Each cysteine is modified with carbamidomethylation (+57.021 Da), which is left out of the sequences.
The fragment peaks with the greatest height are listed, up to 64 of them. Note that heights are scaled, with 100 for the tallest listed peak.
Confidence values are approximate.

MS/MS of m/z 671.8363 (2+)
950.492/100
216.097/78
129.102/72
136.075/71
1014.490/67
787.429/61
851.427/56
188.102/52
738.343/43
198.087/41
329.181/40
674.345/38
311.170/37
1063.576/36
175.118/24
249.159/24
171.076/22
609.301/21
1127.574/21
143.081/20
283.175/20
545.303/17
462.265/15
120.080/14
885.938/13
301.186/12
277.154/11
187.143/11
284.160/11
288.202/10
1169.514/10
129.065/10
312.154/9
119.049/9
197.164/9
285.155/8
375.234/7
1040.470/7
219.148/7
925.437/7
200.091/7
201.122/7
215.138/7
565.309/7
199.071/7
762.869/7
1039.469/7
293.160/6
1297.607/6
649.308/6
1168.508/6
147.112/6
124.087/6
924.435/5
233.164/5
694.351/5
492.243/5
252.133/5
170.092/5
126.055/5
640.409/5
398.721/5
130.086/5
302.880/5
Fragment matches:
175.118 → y1 +R
288.202 → y2 +L
375.234 → y3 +S
462.265 → y4 +S
609.301 → y5 +M[+15.9949]
738.343 → y6 +E
851.427 → y7 +L
1014.490 → y8 +Y
1127.574 → y9 +L
216.097 → b2 +NT
329.181 → b3 +L
492.243 → b4 +Y
545.303 → y5-CH4SO
674.345 → y6-CH4SO
787.429 → y7-CH4SO
950.492 → y8-CH4SO
1063.576 → y9-CH4SO
198.087 → b2-H2O
199.071 → b2-NH3
311.170 → b3-H2O
312.154 → b3-NH3
188.102 → a2
301.186 → a3
187.143 → int TL-CO
201.122 → int SL
215.138 → int TL
249.159 → int LY-CO
277.154 → int LY
136.075 → immonium Y
Rank 1: NTLYLEM[+15.9949]SSLR - 0.99
Modifications: oxidation on M7
Formula: C57H95N15O20S
Calculated monoisotopic mass: 1341.6599 Da
Precursor mass error: -1.3 ppm
Intensity explained: 73%
Cleavages seen: 9 of 10
Observed mass: 1341.658 Da

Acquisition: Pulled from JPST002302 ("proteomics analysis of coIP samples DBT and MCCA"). Source organism: Mus musculus. Recorded for this sample: genotype: wild type; treatment: anti-MCCA antibody pull-down. Enzyme: trypsin. Fragmentation was carried out by HCD, with Q Exactive as the instrument.